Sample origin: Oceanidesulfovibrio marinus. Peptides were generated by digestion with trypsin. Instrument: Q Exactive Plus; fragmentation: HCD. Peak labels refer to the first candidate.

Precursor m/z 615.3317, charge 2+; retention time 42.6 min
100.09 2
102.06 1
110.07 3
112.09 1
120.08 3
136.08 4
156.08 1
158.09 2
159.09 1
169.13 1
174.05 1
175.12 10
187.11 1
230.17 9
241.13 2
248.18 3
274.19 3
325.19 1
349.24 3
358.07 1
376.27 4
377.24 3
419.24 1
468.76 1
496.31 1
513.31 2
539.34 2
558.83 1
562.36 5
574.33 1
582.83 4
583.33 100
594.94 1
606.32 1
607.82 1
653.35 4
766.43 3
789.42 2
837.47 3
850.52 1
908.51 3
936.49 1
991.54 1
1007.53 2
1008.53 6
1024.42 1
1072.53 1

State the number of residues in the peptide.
Its length is 8 residues.

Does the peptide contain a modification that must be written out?
Yes. Modification list: a TMT 6/10/11-plex tag on the N-terminus and oxidation on M7.

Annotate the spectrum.
- y1 +R, 175.12
- b1 +(tmt)-F, 377.24
- b3 +FE, 653.35
- b4 +L, 766.43
- b5 +A, 837.47
- b6 +A, 908.51
- y1-NH3, 158.09
- y5-CH4SO, 513.31
- y7-CH4SO, 789.42
- b7-CH4SO, 991.54
- a1, 349.24
- a2, 496.31
- p-CH4SO²⁺, 583.33
- p-H2O²⁺, 606.32
- immonium E, 102.06
- immonium R-NH3, 112.09
- immonium F, 120.08
- whole tag, 230.17

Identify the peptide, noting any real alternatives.
(tmt)-FFELAAM(ox)R (high, 99%)

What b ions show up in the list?
b1, b3, b4, b5 and b6.

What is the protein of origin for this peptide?
HDOD domain-containing protein (DQK91_00545, A0A6P1ZPL7), residues 304 to 311.

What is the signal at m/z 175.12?
The m/z 175.12 peak is y1, meaning the last residue (R), charge 1+.

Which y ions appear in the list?
y1.